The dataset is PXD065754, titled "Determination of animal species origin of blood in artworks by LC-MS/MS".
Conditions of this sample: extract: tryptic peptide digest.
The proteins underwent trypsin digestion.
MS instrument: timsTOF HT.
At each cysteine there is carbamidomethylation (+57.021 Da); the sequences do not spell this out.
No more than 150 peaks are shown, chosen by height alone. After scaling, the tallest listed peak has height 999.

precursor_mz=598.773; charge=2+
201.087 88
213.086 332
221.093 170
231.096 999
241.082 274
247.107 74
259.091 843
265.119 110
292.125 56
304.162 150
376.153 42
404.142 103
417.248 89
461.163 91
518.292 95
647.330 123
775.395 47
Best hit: EEYGAETLER
Est. probability: 99%
Mods: none
Formula: C50H77N13O21
Intensity explained: 83%
Backbone bonds with an ion: 6 of 9
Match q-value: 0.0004
Peptide ends: one end was not made by the enzyme
Marked peaks: a2 (231.096), b2 (259.091), b2-H2O (241.082), internal YG (221.093), y2 (304.162), y5 (647.330), b3-H2O (404.142), y4 (518.292), b4-H2O (461.163), y3 (417.248), internal AE (201.087), y7 (775.395)